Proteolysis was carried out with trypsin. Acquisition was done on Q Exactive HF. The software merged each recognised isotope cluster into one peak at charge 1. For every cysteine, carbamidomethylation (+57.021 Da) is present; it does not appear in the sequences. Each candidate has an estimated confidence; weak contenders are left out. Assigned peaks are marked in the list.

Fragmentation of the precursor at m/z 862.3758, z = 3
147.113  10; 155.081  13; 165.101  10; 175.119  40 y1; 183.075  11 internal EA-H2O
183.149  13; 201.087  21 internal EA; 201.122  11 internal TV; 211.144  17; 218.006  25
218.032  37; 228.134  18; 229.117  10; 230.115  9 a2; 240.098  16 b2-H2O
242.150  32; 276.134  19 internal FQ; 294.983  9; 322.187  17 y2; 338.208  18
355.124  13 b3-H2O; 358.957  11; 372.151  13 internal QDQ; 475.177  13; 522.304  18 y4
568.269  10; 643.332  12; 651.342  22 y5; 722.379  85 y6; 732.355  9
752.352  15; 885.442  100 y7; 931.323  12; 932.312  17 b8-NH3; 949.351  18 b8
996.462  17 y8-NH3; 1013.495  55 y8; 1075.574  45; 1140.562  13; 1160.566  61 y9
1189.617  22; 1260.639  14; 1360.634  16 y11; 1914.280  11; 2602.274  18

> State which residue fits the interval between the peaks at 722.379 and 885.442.
The observed gap, 163.063, agrees with the residue mass of tyrosine (Y), 163.063.

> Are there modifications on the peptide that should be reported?
Reportable modification: yes; oxidation on M7.

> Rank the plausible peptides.
EQDQETM[+15.9949]AFEAEFQYAETVFR [99%]

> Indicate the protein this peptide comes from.
BUD13 homolog (BUD13, Q9BRD0), residues 444 to 464.

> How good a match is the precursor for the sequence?
The theoretical value, m/z 862.3761, yields a relative error of -0.3 ppm.

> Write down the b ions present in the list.
b8.